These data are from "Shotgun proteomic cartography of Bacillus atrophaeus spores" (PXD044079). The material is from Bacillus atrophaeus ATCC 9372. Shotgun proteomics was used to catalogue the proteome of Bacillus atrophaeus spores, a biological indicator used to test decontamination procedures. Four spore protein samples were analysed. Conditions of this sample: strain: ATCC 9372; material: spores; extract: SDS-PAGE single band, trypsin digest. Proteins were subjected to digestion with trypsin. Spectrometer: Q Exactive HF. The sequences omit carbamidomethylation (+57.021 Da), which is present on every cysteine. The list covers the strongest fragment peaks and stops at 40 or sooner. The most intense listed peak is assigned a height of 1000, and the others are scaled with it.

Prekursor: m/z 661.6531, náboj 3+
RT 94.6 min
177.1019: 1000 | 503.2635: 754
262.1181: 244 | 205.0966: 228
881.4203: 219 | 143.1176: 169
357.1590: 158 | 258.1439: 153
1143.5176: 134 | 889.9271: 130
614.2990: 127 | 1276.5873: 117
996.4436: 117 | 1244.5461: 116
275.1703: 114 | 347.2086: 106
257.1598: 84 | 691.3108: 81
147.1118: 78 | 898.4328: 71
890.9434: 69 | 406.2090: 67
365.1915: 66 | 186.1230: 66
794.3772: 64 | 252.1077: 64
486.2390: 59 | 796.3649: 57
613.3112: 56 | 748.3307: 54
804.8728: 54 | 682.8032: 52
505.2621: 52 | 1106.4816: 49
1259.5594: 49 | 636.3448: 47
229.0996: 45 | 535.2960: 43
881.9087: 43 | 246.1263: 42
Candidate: GFGILNHTFDSYQPMQK 0.99
PTMs: none; Calculated mass: 1981.9356 Da; Cleavages seen: 14 of 16; Protein's organism: Bacillus atrophaeus; Observed mass: 1981.937 Da; Stretches of unproven order: G1-F2, Y12-Q13
Peaks accounted for: {"y1": 147.1118, "a2": 177.1019, "b2": 205.0966, "int(PM)": 229.0996, "int(NH)": 252.1077, "y2-H2O": 257.1598, "y2-NH3": 258.1439, "b3": 262.1181, "y2": 275.1703, "int(QPM)": 357.1590, "int(LNH)": 365.1915, "y3": 406.2090, "y4-NH3": 486.2390, "y4": 503.2635, "y5-NH3": 614.2990, "y11-NH3++": 682.8032, "y11++": 691.3108, "y12++": 748.3307, "y6": 794.3772, "y13-NH3++": 796.3649, "y13++": 804.8728, "y7": 881.4203, "y15++": 889.9271, "y8": 996.4436, "y9": 1143.5176, "y10": 1244.5461}